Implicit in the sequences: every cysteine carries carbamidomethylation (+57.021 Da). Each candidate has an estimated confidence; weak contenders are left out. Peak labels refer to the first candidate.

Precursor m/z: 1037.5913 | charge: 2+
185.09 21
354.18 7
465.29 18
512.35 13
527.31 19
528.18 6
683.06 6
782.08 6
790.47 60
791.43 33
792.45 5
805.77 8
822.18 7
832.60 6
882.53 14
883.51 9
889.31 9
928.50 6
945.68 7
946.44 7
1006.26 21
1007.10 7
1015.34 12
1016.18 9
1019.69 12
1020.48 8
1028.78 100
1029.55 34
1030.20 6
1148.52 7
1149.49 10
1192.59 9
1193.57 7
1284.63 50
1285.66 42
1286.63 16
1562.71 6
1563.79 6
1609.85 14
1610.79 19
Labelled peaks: none made
Peptide: unidentified

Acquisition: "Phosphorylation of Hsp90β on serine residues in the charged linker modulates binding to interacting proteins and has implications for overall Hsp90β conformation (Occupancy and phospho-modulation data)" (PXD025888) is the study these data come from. The sample was sourced from Homo sapiens. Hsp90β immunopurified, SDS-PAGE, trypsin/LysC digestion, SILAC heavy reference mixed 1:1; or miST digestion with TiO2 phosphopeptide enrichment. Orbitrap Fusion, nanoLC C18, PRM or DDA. The spectra were recorded on Orbitrap Fusion. Expect fragment mass errors of up to 0.5 m/z.